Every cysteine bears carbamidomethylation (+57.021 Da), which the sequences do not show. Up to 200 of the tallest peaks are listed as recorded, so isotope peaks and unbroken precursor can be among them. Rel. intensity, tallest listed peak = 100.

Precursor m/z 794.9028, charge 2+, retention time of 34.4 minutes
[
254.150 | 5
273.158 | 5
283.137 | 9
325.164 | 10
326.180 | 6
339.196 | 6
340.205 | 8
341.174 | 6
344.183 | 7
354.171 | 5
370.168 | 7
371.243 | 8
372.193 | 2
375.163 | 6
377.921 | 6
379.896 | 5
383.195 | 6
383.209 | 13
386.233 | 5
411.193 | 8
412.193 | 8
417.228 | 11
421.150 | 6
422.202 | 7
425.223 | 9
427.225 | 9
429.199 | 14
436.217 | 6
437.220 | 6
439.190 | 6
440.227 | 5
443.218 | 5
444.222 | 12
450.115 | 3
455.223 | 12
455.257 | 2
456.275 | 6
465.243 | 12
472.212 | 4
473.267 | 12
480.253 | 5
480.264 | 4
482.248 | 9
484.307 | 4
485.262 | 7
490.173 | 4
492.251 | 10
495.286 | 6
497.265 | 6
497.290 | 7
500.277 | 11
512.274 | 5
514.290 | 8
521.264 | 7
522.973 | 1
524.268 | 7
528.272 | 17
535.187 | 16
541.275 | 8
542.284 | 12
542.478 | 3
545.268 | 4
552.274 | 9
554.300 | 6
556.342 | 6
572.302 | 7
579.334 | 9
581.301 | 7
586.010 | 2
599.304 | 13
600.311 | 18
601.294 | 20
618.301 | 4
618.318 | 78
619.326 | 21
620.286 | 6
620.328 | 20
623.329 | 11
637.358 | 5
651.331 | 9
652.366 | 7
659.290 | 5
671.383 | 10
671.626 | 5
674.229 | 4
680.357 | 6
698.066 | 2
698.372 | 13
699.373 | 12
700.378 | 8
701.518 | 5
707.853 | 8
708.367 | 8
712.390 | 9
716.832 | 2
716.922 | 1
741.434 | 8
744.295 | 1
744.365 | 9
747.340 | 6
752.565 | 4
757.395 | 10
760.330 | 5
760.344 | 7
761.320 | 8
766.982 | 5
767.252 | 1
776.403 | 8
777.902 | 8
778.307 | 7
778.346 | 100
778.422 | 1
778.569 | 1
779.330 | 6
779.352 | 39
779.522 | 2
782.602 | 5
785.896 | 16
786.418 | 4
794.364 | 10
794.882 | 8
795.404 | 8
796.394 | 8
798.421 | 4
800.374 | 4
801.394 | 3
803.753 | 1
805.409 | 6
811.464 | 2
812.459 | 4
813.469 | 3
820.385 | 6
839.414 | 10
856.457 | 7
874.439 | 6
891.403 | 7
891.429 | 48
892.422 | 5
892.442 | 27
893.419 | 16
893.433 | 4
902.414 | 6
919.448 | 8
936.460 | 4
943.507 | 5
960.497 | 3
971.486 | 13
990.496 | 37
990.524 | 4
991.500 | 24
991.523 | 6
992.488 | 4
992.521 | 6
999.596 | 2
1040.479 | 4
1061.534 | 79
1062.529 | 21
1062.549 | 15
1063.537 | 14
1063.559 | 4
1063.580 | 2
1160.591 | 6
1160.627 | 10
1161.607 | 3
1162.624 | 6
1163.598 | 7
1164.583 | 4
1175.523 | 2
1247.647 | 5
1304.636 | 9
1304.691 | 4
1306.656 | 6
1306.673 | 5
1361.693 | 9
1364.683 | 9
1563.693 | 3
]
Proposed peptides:
* GVAGGSVAVLCPYNPK (confidence 0.99)
Theoretical neutral mass: 1587.8079 Da
Precursor mass error: -10.6 ppm
Backbone bonds with an ion: 7 of 15
Neutral mass: 1587.791 Da
Assigned peaks:
778.346 → y6
1061.534 → y9
618.318 → y5
891.429 → y7
990.496 → y8
991.500 → y8+i
619.326 → y5+i
1062.529 → y9+i
601.294 → y5-NH3
528.272 → b7
535.187 → int. CPYN
785.896 → parent-H2O^2
429.199 → b6
1063.537 → y9+2i
599.304 → b8
971.486 → b11
698.372 → b9
444.222 → int. AVLC
500.277 → a7
757.395 → y15-H2O^2
707.853 → y14-H2O^2
411.193 → b6-H2O
761.320 → y6-NH3
581.301 → b8-H2O
521.264 → y4
375.163 → int. PYN
680.357 → b9-H2O
341.174 → y3-NH3
1160.591 → y10
421.150 → int. CPY
472.212 → int. PYNP
811.464 → b10

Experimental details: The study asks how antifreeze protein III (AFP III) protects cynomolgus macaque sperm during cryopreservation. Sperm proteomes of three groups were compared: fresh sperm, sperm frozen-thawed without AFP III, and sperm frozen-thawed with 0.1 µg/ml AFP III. The digest was prepared with trypsin. Measured on timsTOF Pro.